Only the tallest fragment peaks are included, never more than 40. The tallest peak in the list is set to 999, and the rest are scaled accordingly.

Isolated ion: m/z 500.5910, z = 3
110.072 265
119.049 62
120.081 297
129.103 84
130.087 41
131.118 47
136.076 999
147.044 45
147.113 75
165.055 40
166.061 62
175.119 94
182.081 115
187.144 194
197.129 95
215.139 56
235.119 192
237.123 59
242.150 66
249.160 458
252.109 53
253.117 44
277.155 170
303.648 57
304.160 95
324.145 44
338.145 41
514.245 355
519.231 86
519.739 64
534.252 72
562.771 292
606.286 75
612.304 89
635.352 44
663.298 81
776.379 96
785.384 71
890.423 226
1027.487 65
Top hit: YLVPHNLETEER [0.90]
Elemental formula: C66H102N18O22; Calculated mass: 1498.7416 Da; Protein: Sister chromatid cohesion protein PDS5 homolog A (PDS5A, Q29RF7); Residues: 472-483; Measured neutral mass: 1498.751 Da; Order taken from the database: Y1-L2, T9-E10
Explained peaks: 110.072 -> immonium H; 136.076 -> immonium Y; 175.119 -> y(1); 197.129 -> VP internal; 235.119 -> PH internal; 249.160 -> a(2); 252.109 -> HN internal; 277.155 -> b(2); 304.160 -> y(2); 514.245 -> y(8)²⁺; 534.252 -> y(4); 562.771 -> y(9)²⁺; 612.304 -> y(10)²⁺; 663.298 -> y(5); 776.379 -> y(6); 890.423 -> y(7); 1027.487 -> y(8)

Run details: Sample organism: Homo sapiens. Recorded for this sample: material: peripheral blood mononuclear cell nuclear extract; treatment: none (nuclear proteome); extract: nuclear extract, FASP digest; method: label-free, SAX fractionation; fraction: SAX pH 6. Acquired with HCD fragmentation.